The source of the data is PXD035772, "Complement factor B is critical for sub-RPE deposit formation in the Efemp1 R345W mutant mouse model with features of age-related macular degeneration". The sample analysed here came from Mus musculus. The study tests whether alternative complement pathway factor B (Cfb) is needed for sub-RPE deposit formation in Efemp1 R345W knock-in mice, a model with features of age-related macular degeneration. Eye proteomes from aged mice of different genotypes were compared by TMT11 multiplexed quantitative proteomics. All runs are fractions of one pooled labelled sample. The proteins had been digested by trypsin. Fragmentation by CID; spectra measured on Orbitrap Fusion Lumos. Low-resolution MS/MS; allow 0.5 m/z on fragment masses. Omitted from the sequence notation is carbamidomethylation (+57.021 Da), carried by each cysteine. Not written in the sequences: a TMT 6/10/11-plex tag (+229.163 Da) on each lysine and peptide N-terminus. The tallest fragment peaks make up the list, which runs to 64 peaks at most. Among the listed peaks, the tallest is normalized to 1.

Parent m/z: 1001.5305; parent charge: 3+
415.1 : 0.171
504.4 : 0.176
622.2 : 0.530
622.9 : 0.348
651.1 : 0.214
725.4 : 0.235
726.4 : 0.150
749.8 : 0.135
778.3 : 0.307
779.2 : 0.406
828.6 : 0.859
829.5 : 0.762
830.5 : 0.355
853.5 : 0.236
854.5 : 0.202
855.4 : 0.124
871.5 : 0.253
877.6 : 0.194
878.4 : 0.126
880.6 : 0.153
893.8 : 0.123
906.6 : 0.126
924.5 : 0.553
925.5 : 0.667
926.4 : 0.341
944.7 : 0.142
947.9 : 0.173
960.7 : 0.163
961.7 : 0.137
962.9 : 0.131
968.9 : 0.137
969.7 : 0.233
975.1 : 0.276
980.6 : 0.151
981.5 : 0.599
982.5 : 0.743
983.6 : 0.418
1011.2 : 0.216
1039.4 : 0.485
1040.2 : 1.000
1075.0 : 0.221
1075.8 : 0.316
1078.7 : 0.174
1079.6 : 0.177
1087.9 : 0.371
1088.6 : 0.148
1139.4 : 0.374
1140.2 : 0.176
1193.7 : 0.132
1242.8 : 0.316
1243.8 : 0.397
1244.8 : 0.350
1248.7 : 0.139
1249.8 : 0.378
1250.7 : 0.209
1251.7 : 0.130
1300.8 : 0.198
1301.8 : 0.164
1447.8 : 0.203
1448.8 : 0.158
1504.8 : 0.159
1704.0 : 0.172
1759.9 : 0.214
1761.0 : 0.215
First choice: GNDGAVGAAGPPGPTGPTGPP[+15.9949]GFPGAVGAK (35%)
Annotation:
y7 828.6
b10-NH3 982.5
b9-NH3 925.5
b10-H2O 981.5
b9-H2O 924.5
y11^2 622.2
b10-NH3+i 983.6
b23^2 1087.9
b9-NH3+i 926.4
y11 1242.8
y15^2 778.3
b8 871.5
b8-H2O 853.5
y3 504.4
b11-H2O 1078.7
b18 1704.0
y7^2 415.1
y14^2 749.8
b12 1193.7